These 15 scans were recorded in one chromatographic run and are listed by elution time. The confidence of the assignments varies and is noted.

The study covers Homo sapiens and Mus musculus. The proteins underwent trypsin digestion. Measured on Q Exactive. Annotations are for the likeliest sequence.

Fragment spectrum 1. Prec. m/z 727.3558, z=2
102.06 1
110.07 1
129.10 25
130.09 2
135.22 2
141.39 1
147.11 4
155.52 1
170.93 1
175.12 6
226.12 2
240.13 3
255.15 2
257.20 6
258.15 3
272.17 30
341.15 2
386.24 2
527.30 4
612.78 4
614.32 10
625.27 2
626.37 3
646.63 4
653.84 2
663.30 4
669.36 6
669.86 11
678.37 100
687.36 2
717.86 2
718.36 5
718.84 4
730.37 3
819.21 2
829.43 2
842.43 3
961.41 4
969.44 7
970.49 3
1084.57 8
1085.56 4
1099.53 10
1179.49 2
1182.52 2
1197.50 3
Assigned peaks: 175.12 = y1 +R, 272.17 = y2 +P, 625.27 = y5 +SVS[Phospho], 1197.50 = y10, 663.30 = y11(2+) +K, 257.20 = b2 +KK, 386.24 = b3 +E, 730.37 = b6 +QSE, 829.43 = b7 +V, 1182.52 = b10 +SVS[Phospho], 255.15 = y2-NH3, 527.30 = y5-H3PO4, 626.37 = y6-H3PO4, 842.43 = y8-H3PO4, 970.49 = y9-H3PO4, 1099.53 = y10-H3PO4, 1179.49 = y10-H2O, 614.32 = y11-H3PO4(2+), 1084.57 = b10-H3PO4, 678.37 = p-H3PO4(2+), 718.36 = p-H2O(2+), 718.84 = p-NH3(2+), 240.13 = internal-KE-H2O, 258.15 = internal-KE, 102.06 = imm E
Best candidate: KKEQSEVSVS[Phospho]PR
Confidence: 75%
Could also be: KKEQSEVS[Phospho]VSPR (25%)
From protein: Arginine/serine-rich coiled-coil protein 2 (RSRC2, Q7L4I2)

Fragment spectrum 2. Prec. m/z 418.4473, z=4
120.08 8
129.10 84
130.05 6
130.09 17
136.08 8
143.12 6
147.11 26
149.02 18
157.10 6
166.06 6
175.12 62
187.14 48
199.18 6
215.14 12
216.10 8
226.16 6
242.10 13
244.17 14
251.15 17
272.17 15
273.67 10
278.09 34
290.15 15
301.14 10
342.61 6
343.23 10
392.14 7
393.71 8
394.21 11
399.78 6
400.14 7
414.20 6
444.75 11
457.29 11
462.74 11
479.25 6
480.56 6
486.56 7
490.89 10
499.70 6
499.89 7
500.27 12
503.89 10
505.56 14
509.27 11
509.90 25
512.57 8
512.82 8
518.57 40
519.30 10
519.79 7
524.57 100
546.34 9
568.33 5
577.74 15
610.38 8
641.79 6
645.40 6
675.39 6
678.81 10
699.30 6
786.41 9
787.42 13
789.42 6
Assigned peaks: 175.12 = y1 +R, 290.15 = y2 +D, 546.34 = y4 +KK, 273.67 = y4(2+), 675.39 = y5 +E, 789.42 = y6 +N, 444.75 = y7(2+) +V, 509.27 = y8(2+) +E, 678.81 = y11(2+) +SD[Cation:Ca]V, 486.56 = y12(3+) +T, 505.56 = y13(3+) +G, 524.57 = y14(3+) +G, 157.10 = b2 +VG, 129.10 = a2, 216.10 = internal-GGT
Best candidate: VGGTSDVEVNEKKDR and a calcium ion in place of two protons (+37.947 Da), position not fixed by the fragments
Confidence: 90%
Could also be: none

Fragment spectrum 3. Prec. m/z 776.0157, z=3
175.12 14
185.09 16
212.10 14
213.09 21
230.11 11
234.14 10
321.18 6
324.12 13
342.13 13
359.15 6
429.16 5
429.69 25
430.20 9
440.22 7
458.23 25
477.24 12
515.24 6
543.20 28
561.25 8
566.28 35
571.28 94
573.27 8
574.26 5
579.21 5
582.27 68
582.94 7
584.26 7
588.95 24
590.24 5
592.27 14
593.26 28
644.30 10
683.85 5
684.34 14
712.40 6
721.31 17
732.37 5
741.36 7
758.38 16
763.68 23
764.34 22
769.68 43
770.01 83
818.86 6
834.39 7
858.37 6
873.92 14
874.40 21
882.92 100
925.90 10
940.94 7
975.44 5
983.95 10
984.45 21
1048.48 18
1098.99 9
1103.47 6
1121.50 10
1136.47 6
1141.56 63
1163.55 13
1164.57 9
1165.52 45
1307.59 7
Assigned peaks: 234.14 = y2 +SK, 321.18 = y3 +S, 458.23 = y4 +H, 573.27 = y5 +D, 644.30 = y6 +A, 683.85 = y12(2+), 741.36 = y13(2+) +D, 834.39 = y15(2+) +DA, 882.92 = y16(2+) +P, 983.95 = y18(2+) +SD, 1048.48 = y19(2+) +E, 1098.99 = y20(2+) +T, 230.11 = b2 +QT, 359.15 = b3 +E, 440.22 = y4-H2O, 764.34 = y7-NH3, 873.92 = y16-H2O(2+), 874.40 = y16-NH3(2+), 975.44 = y18-NH3(2+), 212.10 = b2-H2O, 213.09 = b2-NH3, 342.13 = b3-NH3, 429.16 = b4-NH3, 543.20 = b5-H2O, 925.90 = b17-NH3(2+), 769.68 = p-H2O(3+), 770.01 = p-NH3(3+), 684.34 = y12(2+) isotope, 984.45 = y18(2+) isotope
Best candidate: QTESDPDADRTTLNHADHSSK as its M+1 isotope
Confidence: 99%
Could also be: none
Calculated monoisotopic mass: 2324.0265 Da
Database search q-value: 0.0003
From protein: EH domain-binding protein 1 (EHBP1, Q8NDI1)

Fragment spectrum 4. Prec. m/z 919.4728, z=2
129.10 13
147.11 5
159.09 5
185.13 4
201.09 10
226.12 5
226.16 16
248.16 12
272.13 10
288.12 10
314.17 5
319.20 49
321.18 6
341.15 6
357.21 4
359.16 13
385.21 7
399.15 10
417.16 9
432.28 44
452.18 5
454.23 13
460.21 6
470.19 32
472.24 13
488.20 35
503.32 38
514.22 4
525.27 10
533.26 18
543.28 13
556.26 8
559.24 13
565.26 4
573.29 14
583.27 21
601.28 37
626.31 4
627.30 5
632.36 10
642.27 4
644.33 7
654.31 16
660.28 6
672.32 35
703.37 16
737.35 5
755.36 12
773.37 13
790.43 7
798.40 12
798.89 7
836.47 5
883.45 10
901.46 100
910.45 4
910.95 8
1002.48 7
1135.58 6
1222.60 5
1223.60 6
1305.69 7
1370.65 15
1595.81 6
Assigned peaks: 147.11 = y1 +K, 321.18 = y3 +SS, 533.26 = y5 +PD, 703.37 = y7 +GI, 1002.48 = y10 +PSN[Deamidated], 1370.65 = y14, 1595.81 = y16 +PK, 798.40 = y16(2+), 836.47 = b8, 1135.58 = b11 +PSN[Deamidated], 1305.69 = b13 +GI, 129.10 = y1-H2O, 226.12 = b2-NH3, 910.95 = p-NH3(2+)
Best candidate: NKPKPAAEPSN[Deamidated]GIPDSSK
Confidence: 65%
Could also be: none

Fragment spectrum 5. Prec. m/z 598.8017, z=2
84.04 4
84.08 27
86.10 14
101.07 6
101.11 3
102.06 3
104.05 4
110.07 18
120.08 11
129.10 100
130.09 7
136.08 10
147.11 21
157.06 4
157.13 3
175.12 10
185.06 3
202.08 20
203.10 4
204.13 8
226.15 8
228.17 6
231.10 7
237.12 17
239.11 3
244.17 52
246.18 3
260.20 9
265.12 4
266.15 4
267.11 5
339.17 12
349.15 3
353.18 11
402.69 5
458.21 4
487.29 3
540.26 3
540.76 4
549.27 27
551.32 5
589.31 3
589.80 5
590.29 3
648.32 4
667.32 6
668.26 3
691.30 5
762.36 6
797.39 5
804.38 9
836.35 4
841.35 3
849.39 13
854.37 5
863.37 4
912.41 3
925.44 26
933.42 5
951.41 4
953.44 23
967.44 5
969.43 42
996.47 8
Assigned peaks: 147.11 = y1 +K, 244.17 = y2 +P, 797.39 = y7, 912.41 = y8 +D, 969.43 = y9 +G, 549.27 = y10(2+) +K, 228.17 = b2 +VK, 668.26 = b6, 854.37 = b8 +VS, 953.44 = b9 +V, 129.10 = y1-H2O, 130.09 = y1-NH3, 226.15 = y2-H2O, 951.41 = y9-H2O, 540.26 = y10-H2O(2+), 540.76 = y10-NH3(2+), 836.35 = b8-H2O, 925.44 = a9, 589.80 = p-H2O(2+), 590.29 = p-NH3(2+), 84.08 = imm K-NH3, 101.11 = imm K, 104.05 = imm M
Best candidate: VKGDMDVSVPK with a sodium ion in place of a proton (+21.982 Da); the site is not settled
Confidence: 90%
Could also be: none
From protein: Neuroblast differentiation-associated protein AHNAK (AHNAK, Q09666)

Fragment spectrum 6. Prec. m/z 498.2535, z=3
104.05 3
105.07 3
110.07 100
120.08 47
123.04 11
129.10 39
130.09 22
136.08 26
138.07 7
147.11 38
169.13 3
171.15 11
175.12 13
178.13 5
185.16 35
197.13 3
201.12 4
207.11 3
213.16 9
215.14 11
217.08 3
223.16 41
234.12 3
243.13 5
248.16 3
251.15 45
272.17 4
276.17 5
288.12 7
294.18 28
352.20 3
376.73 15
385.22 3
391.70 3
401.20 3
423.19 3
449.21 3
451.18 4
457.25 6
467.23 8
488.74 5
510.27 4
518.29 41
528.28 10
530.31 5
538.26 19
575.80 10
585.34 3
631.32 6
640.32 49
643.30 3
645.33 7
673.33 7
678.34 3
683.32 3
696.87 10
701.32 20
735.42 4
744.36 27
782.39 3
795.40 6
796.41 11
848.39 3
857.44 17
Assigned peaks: no ion series assigned
Best candidate: unidentified

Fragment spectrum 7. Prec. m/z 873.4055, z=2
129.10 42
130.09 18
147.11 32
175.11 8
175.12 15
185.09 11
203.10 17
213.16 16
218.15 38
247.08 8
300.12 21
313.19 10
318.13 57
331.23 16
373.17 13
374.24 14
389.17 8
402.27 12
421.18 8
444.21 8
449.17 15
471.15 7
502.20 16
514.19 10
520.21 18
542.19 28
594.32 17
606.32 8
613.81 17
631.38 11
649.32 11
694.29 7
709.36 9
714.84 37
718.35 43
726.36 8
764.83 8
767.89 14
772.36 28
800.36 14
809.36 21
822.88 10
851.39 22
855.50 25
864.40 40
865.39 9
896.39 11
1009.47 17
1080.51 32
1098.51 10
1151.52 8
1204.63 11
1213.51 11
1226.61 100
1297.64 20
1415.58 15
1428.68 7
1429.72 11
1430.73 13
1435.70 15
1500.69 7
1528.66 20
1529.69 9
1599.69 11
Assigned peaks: 147.11 = y1 +K, 218.15 = y2 +A, 331.23 = y3 +L, 402.27 = y4 +A, 1226.61 = y11, 613.81 = y11(2+), 1297.64 = y12 +A, 649.32 = y12(2+), 1428.68 = y13 +M, 714.84 = y13(2+), 772.36 = y14(2+) +D, 822.88 = y15(2+) +T, 203.10 = b2 +TT, 318.13 = b3 +D, 449.17 = b4 +M, 520.21 = b5 +A, 1213.51 = b11, 1415.58 = b13 +MA, 1528.66 = b14 +L, 764.83 = b14(2+), 1599.69 = b15 +A, 800.36 = b15(2+), 129.10 = y1-H2O, 130.09 = y1-NH3, 185.09 = b2-H2O, 300.12 = b3-H2O, 502.20 = b5-H2O, 175.11 = a2, 421.18 = a4, 864.40 = p-H2O(2+), 247.08 = internal-DM, 313.19 = internal-PSK
Best candidate: TTDMAPSKETEMALAK plus a sodium ion in place of a proton (+21.982 Da), site not determined
Confidence: 90%
Could also be: none
From protein: Microtubule-associated protein 4 (MAP4, P27816)

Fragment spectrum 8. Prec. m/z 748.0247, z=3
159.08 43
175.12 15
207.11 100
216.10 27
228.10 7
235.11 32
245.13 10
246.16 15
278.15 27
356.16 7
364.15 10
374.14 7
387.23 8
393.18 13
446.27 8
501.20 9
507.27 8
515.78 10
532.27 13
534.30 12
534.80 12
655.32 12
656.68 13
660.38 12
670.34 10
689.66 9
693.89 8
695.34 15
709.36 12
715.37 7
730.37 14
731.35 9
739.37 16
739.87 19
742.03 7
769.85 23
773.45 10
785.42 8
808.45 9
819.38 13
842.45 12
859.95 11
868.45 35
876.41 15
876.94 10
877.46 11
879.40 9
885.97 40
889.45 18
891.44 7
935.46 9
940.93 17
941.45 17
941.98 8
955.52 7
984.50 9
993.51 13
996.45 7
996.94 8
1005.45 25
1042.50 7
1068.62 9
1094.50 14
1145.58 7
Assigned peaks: 532.27 = y4, 660.38 = y5 +K, 773.45 = y6 +L, 387.23 = y6(2+), 515.78 = y8(2+) +QE, 1145.58 = y9 +D, 693.89 = y11(2+) +KL, 891.44 = y14(2+) +S[Phospho]LD, 1042.50 = y17(2+) +SQS, 695.34 = y17(3+), 159.08 = b2 +SA, 507.27 = y8-NH3(2+), 842.45 = y14-H3PO4(2+), 885.97 = y15-H3PO4(2+), 993.51 = y17-H3PO4(2+), 228.10 = b3-H2O, 356.16 = b4-H2O, 935.46 = b17-H3PO4(2+), 715.37 = p-H3PO4(3+), 742.03 = p-H2O(3+)
Best candidate: SASQSS[Phospho]LDKLDQELKEQQK
Confidence: 95%
Could also be: none
Calculated monoisotopic mass: 2241.0526 Da
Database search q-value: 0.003

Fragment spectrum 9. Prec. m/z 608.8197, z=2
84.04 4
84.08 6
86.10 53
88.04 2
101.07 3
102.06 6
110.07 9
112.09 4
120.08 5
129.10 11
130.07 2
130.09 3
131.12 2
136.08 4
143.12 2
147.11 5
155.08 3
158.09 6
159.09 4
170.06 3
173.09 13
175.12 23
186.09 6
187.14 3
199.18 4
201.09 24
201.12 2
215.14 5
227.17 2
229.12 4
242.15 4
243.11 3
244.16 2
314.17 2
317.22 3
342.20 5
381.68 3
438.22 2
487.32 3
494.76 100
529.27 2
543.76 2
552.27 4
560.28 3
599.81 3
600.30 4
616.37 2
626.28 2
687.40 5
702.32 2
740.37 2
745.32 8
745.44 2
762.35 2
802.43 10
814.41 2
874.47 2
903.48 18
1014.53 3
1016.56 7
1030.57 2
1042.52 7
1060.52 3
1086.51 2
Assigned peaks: no ion series assigned
Best candidate: no peptide assigned

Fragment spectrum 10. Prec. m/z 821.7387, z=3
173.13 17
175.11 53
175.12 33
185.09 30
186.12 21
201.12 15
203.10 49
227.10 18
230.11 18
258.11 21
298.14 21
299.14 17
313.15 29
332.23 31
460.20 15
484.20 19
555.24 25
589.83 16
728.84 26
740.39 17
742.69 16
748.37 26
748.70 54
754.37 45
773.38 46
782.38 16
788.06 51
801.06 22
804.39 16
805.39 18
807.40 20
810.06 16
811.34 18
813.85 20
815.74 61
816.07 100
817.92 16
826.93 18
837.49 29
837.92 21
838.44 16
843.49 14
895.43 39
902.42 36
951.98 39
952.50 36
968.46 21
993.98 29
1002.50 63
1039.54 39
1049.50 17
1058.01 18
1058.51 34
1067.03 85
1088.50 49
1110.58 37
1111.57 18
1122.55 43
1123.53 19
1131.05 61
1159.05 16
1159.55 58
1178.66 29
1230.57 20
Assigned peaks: 332.23 = y3 +GKK, 837.49 = y8, 952.50 = y9 +D, 1039.54 = y10 +S, 1110.58 = y11 +A, 826.93 = y16(2+), 895.43 = y17(2+) +D[Cation:Na], 951.98 = y18(2+) +I, 1002.50 = y19(2+) +T, 1067.03 = y20(2+) +E, 1131.05 = y21(2+) +Q, 788.06 = y22(3+) +T, 203.10 = b2 +TT, 460.20 = b4 +QE, 811.34 = b7 +TID[Cation:Na], 1159.05 = b22(2+), 754.37 = y15-NH3(2+), 817.92 = y16-H2O(2+), 993.98 = y19-NH3(2+), 1058.01 = y20-H2O(2+), 1058.51 = y20-NH3(2+), 1122.55 = y21-NH3(2+), 185.09 = b2-H2O, 313.15 = b3-H2O, 175.11 = a2, 815.74 = p-H2O(3+), 816.07 = p-NH3(3+), 186.12 = internal-GK, 230.11 = internal-TQ, 258.11 = internal-QE
Best candidate: TTQETIDKTANQASDTFSGIGKK + a sodium ion in place of a proton (+21.982 Da) (site open)
Confidence: 90%
Could also be: none
From protein: Adipogenesis regulatory factor (ADIRF, Q15847)

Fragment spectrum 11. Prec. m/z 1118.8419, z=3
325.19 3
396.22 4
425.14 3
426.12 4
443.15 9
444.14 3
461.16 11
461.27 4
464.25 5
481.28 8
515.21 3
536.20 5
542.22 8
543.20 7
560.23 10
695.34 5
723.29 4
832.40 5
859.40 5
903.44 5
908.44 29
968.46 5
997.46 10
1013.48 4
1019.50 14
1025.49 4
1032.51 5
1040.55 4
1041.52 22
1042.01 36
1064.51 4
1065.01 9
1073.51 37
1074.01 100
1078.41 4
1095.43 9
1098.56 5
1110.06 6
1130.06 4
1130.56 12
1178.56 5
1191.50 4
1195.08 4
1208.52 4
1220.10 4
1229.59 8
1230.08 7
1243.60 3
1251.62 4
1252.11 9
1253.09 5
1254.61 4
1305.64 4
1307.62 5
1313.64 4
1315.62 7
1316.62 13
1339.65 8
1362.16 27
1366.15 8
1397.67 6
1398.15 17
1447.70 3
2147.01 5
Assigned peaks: 461.27 = y5, 695.34 = y7 +SM[Oxidation], 832.40 = y8 +H, 903.44 = y9 +A, 1178.56 = y11 +FQ, 1315.62 = y12 +H, 968.46 = y17(2+), 1025.49 = y19(2+) +GG, 2147.01 = y20 +P, 1074.01 = y20(2+), 1130.56 = y21(2+) +I, 1195.08 = y22(2+) +E, 1252.11 = y23(2+) +N, 1316.62 = y24(2+) +E, 1398.15 = y25(2+) +Y, 1447.70 = y26(2+) +V, 461.16 = b5, 560.23 = b6 +V, 723.29 = b7 +Y, 1095.43 = b10 +ENE, 1208.52 = b11 +I, 1013.48 = y10-H2O, 1042.01 = y20-CH4SO(2+), 1065.01 = y20-H2O(2+), 1220.10 = y23-CH4SO(2+), 1243.60 = y23-NH3(2+), 1307.62 = y24-H2O(2+), 1366.15 = y25-CH4SO(2+), 443.15 = b5-H2O, 444.14 = b5-NH3, 542.22 = b6-H2O, 543.20 = b6-NH3, 1078.41 = b10-NH3, 1191.50 = b11-NH3, 325.19 = internal-IPGG
Best candidate: SGNSDVYENEIPGGQYTN[Deamidated]LHFQAHSM[Oxidation]GLGSK
Confidence: 80%
Could also be: SGNSDVYENEIPGGQ[Deamidated]YTNLHFQAHSM[Oxidation]GLGSK (15%)

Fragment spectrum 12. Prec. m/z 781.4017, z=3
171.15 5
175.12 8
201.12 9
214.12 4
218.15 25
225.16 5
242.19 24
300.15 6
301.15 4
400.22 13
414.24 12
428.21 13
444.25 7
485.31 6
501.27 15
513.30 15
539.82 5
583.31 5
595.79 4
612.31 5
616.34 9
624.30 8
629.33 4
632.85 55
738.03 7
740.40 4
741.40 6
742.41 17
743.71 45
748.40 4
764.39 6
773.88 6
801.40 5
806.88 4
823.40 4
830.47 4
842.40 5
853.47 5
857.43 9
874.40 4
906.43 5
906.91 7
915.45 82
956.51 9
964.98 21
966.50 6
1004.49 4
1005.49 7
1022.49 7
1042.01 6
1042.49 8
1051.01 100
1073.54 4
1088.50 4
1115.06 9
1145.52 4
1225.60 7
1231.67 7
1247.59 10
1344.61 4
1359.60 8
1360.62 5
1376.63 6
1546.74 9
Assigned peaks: 218.15 = y2 +AK, 444.25 = y4 +PE, 501.27 = y5 +G, 629.33 = y6 +Q, 742.41 = y7 +L, 857.43 = y8 +D, 956.51 = y9 +V, 595.79 = y11(2+) +PD[Cation:Na], 1247.59 = y12 +G, 624.30 = y12(2+), 1376.63 = y13 +E, 1546.74 = y15 +GL, 773.88 = y15(2+), 823.40 = y16(2+) +V, 915.45 = y18(2+) +PS, 964.98 = y19(2+) +V, 1022.49 = y20(2+) +D, 1051.01 = y21(2+) +G, 1115.06 = y22(2+) +K, 743.71 = y22(3+), 242.19 = b2 +IK, 414.24 = b4 +GD, 513.30 = b5 +V, 853.47 = b9, 201.12 = y2-NH3, 612.31 = y6-NH3, 1359.60 = y13-NH3, 1042.01 = y21-H2O(2+), 1042.49 = y21-NH3(2+), 225.16 = b2-NH3, 1231.67 = b13-H2O, 616.34 = b13-H2O(2+), 485.31 = a5, 300.15 = internal-GLE, 301.15 = internal-KGD, 400.22 = internal-KGDV, 583.31 = internal-PSVGLE
Best candidate: IKGDVPSVGLEGPDVDLQGPEAK with a sodium ion in place of a proton (+21.982 Da) (unlocalised)
Confidence: 90%
Could also be: none
From protein: Neuroblast differentiation-associated protein AHNAK (AHNAK, Q09666)

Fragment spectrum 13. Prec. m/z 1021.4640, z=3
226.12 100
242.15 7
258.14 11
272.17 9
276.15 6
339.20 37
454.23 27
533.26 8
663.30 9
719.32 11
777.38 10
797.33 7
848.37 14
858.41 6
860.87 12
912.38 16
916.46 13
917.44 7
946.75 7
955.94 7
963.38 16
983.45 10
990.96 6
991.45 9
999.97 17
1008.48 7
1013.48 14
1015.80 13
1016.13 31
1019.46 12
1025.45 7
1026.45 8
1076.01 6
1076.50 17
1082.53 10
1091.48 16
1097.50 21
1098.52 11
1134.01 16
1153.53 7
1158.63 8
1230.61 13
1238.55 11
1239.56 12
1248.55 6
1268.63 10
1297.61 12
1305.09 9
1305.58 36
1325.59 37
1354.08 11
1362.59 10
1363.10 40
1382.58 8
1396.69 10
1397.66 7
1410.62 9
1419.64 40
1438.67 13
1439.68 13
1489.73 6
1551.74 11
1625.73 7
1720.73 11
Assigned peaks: 276.15 = y2 +EK, 533.26 = y4 +QE, 719.32 = y6 +GE, 848.37 = y7 +E, 963.38 = y8 +D, 1091.48 = y9 +K, 1238.55 = y10 +F, 1325.59 = y11 +S, 663.30 = y11(2+), 1438.67 = y12 +I, 1551.74 = y13 +L, 990.96 = y17(2+), 1019.46 = y18(2+) +G, 1076.01 = y19(2+) +L, 1305.09 = y25(2+), 1362.59 = y26(2+) +N[Deamidated], 226.12 = b2 +PQ, 339.20 = b3 +L, 454.23 = b4 +N[Deamidated], 912.38 = b10, 1025.45 = b11 +L, 1382.58 = b15, 258.14 = y2-H2O, 1354.08 = y26-NH3(2+), 1410.62 = y27-NH3(2+), 242.15 = internal-QL, 991.45 = y17(2+) isotope, 1026.45 = b11 isotope, 1239.56 = y10 isotope, 1439.68 = y12 isotope
Best candidate: PQLN[Deamidated]GGGGDDLGANDELISFKDEGEQEEK
Confidence: 90%
Could also be: none
Calculated monoisotopic mass: 3061.3636 Da
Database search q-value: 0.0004

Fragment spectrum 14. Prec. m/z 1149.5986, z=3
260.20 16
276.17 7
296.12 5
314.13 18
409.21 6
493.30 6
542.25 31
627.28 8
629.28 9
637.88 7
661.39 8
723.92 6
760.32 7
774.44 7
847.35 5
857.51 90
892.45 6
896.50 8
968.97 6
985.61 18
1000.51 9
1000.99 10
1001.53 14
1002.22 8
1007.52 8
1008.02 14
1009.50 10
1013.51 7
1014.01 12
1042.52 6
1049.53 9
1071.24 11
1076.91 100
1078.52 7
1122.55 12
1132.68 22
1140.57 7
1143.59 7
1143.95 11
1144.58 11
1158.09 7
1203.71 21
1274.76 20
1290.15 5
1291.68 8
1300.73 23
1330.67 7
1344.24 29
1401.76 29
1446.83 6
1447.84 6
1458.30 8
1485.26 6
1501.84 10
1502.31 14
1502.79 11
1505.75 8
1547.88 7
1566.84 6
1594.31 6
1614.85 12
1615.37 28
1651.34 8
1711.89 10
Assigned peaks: 260.20 = y2 +IK, 661.39 = y7, 857.51 = y9 +PV, 985.61 = y10 +K, 493.30 = y10(2+), 1132.68 = y11 +F, 1203.71 = y12 +A, 1274.76 = y13 +A, 637.88 = y13(2+), 1122.55 = b23(2+), 1594.31 = b33(2+), 1042.52 = b21-H2O(2+), 1078.52 = b22-NH3(2+), 1143.59 = p-H2O(3+), 296.12 = internal-PES-H2O, 314.13 = internal-PES, 542.25 = internal-PESLD, 629.28 = internal-PESLDS
Best candidate: SM[Oxidation]PESLDSPTSGR[Methyl]PGVTSLTAAAAFKPVGSTGVIK
Confidence: 20%
Could also be: SM[Oxidation]PESLD[Methyl]SPTSGRPGVTSLTAAAAFKPVGSTGVIK (5%); SM[Oxidation]PE[Methyl]SLDSPTSGRPGVTSLTAAAAFKPVGSTGVIK (5%)

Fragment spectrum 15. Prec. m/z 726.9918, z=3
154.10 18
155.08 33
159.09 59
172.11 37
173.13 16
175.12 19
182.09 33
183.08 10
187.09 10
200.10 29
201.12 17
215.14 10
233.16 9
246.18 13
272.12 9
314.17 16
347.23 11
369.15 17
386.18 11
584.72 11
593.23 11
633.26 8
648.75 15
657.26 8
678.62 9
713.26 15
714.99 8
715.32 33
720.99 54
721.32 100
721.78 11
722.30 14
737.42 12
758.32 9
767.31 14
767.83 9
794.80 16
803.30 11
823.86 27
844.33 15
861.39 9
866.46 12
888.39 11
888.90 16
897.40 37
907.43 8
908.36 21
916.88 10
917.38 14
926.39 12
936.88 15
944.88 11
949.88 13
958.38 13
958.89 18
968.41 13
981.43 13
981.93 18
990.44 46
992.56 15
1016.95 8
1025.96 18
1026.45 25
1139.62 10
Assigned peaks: 246.18 = y2 +VK, 347.23 = y3 +T, 737.42 = y6 +YVQ, 866.46 = y7 +E, 767.31 = y12(2+), 823.86 = y13(2+) +I, 897.40 = y14(2+) +F, 990.44 = y15(2+) +W, 1025.96 = y16(2+) +A, 200.10 = b2 +QA, 386.18 = b3 +W, 758.32 = y12-H2O(2+), 888.39 = y14-H2O(2+), 981.43 = y15-H2O(2+), 981.93 = y15-NH3(2+), 1016.95 = y16-H2O(2+), 182.09 = b2-H2O, 183.08 = b2-NH3, 369.15 = b3-NH3, 172.11 = a2, 720.99 = p-H2O(3+), 721.32 = p-NH3(3+), 173.13 = internal-TV-CO, 201.12 = internal-TV, 159.09 = imm W, 1026.45 = y16(2+) isotope
Best candidate: QAWFIENEEQEYVQTVK and a calcium ion in place of two protons (+37.947 Da), position not fixed by the fragments
Confidence: 90%
Could also be: none
From protein: Annexin A1 (ANXA1, P04083)